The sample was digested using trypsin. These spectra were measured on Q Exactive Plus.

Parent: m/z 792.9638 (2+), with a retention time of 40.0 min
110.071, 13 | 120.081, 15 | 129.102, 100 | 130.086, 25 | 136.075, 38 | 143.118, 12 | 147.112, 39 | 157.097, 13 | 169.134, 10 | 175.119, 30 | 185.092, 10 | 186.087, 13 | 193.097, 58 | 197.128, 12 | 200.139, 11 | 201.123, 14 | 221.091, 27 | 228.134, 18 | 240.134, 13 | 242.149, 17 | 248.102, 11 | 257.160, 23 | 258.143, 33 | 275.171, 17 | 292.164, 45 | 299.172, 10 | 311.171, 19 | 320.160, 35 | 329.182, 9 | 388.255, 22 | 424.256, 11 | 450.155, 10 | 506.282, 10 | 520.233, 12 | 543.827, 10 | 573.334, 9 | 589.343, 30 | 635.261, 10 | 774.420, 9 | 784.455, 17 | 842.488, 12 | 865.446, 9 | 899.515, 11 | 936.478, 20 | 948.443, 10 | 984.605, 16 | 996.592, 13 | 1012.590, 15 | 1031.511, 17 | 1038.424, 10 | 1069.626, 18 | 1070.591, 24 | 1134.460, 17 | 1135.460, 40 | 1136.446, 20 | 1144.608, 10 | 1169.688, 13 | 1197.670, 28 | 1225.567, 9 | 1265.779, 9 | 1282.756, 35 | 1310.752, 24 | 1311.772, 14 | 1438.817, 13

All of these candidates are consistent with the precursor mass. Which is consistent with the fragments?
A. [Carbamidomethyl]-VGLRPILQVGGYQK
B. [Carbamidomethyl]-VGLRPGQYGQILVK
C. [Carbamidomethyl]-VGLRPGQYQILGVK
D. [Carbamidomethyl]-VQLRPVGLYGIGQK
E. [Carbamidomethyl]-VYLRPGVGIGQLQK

E, peptide [Carbamidomethyl]-VYLRPGVGIGQLQK.

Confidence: 85%
Peak annotations: 129.102 a_1+, 130.086 y_1-NH3+, 136.075 immonium Y, 147.112 y_1+, 157.097 b_1+, 186.087 GQ internal, 228.134 GIG internal, 242.149 QL internal, 257.160 y_2-H2O+, 258.143 y_2-NH3+, 275.171 y_2+, 292.164 a_2+, 299.172 IGQ internal, 311.171 PGVG internal, 320.160 b_2+, 388.255 y_3+, 424.256 PGVGI internal, 573.334 y_5+, 589.343 b_4+, 784.455 precursor-NH3++, 842.488 b_7+, 899.515 b_8+, 996.592 y_10+, 1012.590 b_9+, 1197.670 b_11+, 1265.779 y_12+, 1282.756 a_12+, 1310.752 b_12+, 1438.817 b_13+